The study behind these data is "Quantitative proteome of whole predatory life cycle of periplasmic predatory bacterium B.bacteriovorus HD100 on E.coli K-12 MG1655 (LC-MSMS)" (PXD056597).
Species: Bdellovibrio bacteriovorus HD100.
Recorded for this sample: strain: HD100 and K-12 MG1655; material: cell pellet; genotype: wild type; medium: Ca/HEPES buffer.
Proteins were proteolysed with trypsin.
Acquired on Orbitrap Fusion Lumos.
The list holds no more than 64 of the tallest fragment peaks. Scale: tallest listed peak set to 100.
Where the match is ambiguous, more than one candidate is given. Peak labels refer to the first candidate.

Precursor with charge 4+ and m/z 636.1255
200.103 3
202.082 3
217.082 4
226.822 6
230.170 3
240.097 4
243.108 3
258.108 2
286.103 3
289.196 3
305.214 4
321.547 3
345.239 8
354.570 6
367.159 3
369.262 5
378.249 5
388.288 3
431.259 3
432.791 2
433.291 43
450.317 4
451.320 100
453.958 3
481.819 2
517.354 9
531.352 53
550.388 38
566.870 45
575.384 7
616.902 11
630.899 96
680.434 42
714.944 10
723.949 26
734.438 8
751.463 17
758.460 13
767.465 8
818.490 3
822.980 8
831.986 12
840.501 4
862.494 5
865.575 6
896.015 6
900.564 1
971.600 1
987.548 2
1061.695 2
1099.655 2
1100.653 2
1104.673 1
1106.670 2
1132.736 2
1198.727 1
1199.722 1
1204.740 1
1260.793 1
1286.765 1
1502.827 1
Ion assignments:
y1	451.320
b6^2	630.899
b4^2	531.352
b5^2	566.870
b2^2	433.291
b7^2	680.434
y2	550.388
b8^2	723.949
y4	751.463
b9-18^2	758.460
b10^2	831.986
b8-18^2	714.944
b10-18^2	822.980
b9^2	767.465
y4-17	734.438
b11^2	896.015
b2	865.575
b1^2	369.262
y5-17	862.494
whole tag	305.214
internal EQ-18	240.097
internal SE	217.082
y5-18^2	431.259
internal AQ	200.103
internal QN	243.108
internal NS	202.082
internal EQ	258.108
b5	1132.736
b3^2	481.819
b4	1061.695
b13-18^2	987.548
b6	1260.793
Ranking:
#1 [TMTpro]-K[TMTpro]QPVAQVSSEQNSVK[TMTpro] - 0.99
Calculated monoisotopic mass: 2540.4744 Da | Backbone bonds with an ion: 13 of 14 | Protein: Uncharacterized protein (Bd2436, Q6MKF8) | Taxon: Bdellovibrio bacteriovorus | Neutral mass: 2540.473 Da | Order taken from the database: N12-S13